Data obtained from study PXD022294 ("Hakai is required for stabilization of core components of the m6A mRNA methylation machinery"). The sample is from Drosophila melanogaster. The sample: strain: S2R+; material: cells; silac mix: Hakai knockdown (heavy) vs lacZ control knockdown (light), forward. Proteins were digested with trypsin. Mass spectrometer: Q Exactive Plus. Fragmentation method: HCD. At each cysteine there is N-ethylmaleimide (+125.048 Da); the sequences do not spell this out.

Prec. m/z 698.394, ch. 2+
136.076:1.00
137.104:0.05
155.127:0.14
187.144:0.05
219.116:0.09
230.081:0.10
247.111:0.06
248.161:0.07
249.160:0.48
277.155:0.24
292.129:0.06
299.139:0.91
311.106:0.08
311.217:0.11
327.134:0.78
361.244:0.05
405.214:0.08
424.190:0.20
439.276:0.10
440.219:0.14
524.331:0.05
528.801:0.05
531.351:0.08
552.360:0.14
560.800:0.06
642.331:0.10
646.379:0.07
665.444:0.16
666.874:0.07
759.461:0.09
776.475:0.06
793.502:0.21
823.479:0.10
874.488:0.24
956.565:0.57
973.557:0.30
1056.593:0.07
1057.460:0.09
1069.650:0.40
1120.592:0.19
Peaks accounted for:
* 155.127 = y1 +K[+8.0142]
* 311.217 = y3 +GV
* 439.276 = y4 +Q
* 552.360 = y5 +I
* 665.444 = y6 +I
* 793.502 = y7 +Q
* 956.565 = y8 +Y
* 1069.650 = y9 +I
* 327.134 = b2 +YY
* 440.219 = b3 +I
* 776.475 = y7-NH3
* 299.139 = a2
* 249.160 = int(YI-CO)
* 277.155 = int(YI)
* 292.129 = int(YQ)
* 405.214 = int(IYQ)
* 136.076 = Y immonium
Assignment: YYIYQIIQGVK[+8.0142]
Chance of being right: 0.99
Not ruled out: none found
Modifications: a heavy SILAC label on K11; Chemical formula: C62[13C]6H102N12[15N]2O17; Bonds covered: 8 of 10; Species: Drosophila melanogaster; Measured neutral mass: 1394.773 Da; Order not fixed by the main ion series: G9-V10